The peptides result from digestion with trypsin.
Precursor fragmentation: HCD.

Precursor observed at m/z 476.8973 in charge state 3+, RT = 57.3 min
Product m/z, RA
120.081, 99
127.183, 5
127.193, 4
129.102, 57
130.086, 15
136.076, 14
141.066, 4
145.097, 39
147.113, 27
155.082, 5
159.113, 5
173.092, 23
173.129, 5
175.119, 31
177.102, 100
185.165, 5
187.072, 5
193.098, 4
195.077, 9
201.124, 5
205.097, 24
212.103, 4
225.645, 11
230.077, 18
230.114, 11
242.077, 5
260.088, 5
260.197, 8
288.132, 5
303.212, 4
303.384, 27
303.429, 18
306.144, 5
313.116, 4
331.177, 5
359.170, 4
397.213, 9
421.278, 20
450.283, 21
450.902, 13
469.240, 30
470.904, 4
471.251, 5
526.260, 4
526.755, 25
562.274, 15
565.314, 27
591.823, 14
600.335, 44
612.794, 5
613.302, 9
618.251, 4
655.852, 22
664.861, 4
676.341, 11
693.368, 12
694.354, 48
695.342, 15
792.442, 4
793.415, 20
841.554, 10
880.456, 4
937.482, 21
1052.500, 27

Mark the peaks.
- 175.119: y1 +R
- 303.212: y2 +K
- 450.283: y3 +F
- 225.645: y3++
- 565.314: y4 +D
- 694.354: y5 +E
- 793.415: y6 +V
- 397.213: y6++
- 880.456: y7 +S
- 937.482: y8 +G
- 469.240: y8++
- 1052.500: y9 +D
- 526.755: y9++
- 562.274: y10++ +A
- 612.794: y11++ +T
- 205.097: b2 +GF
- 306.144: b3 +T
- 676.341: y5-H2O
- 288.132: b3-H2O
- 359.170: b4-H2O
- 618.251: b7-H2O
- 177.102: a2
- 145.097: internal TA-CO
- 155.082: internal TA-H2O
- 173.092: internal TA
- 187.072: internal AD
- 242.077: internal DGS-H2O
- 260.088: internal DGS
- 120.081: immonium F

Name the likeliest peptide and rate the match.
GFTADGSVEDFKR, high, 99%